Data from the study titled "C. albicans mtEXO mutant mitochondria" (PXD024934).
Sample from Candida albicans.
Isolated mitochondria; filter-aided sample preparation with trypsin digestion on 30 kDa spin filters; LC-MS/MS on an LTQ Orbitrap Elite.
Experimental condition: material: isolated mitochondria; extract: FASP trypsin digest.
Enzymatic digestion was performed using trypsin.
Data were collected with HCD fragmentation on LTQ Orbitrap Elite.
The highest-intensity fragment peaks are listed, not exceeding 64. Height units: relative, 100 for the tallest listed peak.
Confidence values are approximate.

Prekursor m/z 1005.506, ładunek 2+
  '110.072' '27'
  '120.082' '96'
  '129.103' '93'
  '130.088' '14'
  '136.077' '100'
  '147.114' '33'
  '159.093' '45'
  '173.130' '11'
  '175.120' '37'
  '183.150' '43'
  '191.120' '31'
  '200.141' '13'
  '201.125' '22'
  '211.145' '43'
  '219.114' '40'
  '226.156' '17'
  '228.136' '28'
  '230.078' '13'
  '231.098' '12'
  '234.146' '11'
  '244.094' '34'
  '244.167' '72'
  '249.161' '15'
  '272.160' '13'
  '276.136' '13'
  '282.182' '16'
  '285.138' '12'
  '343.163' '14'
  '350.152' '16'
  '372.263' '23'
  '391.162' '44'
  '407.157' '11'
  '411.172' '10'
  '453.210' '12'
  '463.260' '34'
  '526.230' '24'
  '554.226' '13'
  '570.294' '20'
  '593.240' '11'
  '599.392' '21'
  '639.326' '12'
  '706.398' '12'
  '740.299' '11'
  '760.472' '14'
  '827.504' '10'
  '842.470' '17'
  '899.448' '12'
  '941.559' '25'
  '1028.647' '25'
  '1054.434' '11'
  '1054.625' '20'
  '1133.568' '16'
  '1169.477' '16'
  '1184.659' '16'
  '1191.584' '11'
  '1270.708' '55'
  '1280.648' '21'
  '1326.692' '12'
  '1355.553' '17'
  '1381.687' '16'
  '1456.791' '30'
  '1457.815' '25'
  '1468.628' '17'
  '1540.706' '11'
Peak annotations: 147.114 [y1 +K]; 244.167 [y2 +P]; 372.263 [y3 +K]; 599.392 [y5 +NL]; 827.504 [y7 +ID]; 1054.625 [y9 +IN]; 1270.708 [y11 +SE]; 1456.791 [y12 +W]; 219.114 [b2 +FA]; 276.136 [b3 +G]; 391.162 [b4 +D]; 554.226 [b5 +Y]; 129.103 [y1-18]; 130.088 [y1-17]; 226.156 [y2-18]; 191.120 [a2]; 526.230 [a5]; 200.141 [int. IN-28]; 228.136 [int. IN]; 230.078 [int. DN]; 244.094 [int. AGD]; 343.163 [int. NID]; 350.152 [int. YW]; 407.157 [int. AGDY]; 120.082 [Imm-F]; 136.077 [Imm-Y]; 159.093 [Imm-W]
Best match: FAGDYWSEINIDNLKPK
Certainty: 99%
Modifications: none | Theoretical neutral mass: 2008.9894 Da | Share of listed intensity explained: 58% | Bond coverage: 11 of 16 | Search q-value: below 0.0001 | Organism: Candida albicans | Neutral mass: 2008.997 Da | Order not shown by the fragments: F1-A2, S7-E8, I9-N10, I11-D12, N13-L14